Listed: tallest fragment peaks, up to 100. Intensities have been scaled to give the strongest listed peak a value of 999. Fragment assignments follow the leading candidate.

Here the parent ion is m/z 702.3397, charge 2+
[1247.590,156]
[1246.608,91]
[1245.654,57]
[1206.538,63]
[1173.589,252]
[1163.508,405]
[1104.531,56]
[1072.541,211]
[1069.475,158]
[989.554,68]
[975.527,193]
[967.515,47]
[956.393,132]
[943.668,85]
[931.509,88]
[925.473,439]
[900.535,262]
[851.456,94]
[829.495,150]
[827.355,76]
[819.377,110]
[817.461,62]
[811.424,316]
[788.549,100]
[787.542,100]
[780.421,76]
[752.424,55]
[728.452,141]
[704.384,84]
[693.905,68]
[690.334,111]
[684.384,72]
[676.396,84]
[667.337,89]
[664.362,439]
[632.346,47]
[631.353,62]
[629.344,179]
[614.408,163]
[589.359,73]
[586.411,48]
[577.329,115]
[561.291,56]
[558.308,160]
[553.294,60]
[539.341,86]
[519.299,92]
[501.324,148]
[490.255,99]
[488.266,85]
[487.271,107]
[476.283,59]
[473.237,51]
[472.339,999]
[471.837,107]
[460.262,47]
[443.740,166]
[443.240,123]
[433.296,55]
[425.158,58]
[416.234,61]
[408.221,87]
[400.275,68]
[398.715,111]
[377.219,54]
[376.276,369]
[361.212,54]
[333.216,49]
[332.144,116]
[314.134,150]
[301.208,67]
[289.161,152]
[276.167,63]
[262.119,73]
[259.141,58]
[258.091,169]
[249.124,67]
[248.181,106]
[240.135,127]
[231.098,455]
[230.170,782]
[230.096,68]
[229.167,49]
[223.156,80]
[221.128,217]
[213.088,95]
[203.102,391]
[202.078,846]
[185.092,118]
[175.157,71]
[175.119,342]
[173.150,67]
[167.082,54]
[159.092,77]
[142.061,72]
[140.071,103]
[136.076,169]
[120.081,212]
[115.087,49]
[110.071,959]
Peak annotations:
Imm-F: 120.081
y_1: 175.119
a_2: 203.102
b_2-H2O: 213.088
b_2: 231.098
y_2-NH3: 259.141
y_2: 276.167
b_3-H2O: 314.134
b_3: 332.144
y_4: 476.283
y_5: 577.329
y_6: 664.362
y_7: 811.424
b_7: 827.355
y_8: 925.473
y_9: 1072.541
y_10: 1173.589
Call: TETFNFSTTVTR [90%]
Modified residues: none
Precursor mass error: -5.7 ppm
Matched intensity: 24%
Backbone bonds with an ion: 9 of 11
Protein match: TonB-dependent siderophore receptor (EU348_12360, A0A411DNI3)
Measured neutral mass: 1402.665 Da

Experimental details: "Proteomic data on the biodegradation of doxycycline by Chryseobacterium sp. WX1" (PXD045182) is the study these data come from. The biological source of the sample is Chryseobacterium sp. P567. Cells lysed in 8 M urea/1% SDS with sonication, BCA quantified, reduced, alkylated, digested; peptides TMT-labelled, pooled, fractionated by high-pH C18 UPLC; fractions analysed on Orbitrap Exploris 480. Sample details: strain: WX1; material: cells; time: 24 h; medium: doxycycline degradation medium. Proteins were digested with trypsin. Note that the data were acquired on Orbitrap Exploris 480 with HCD fragmentation.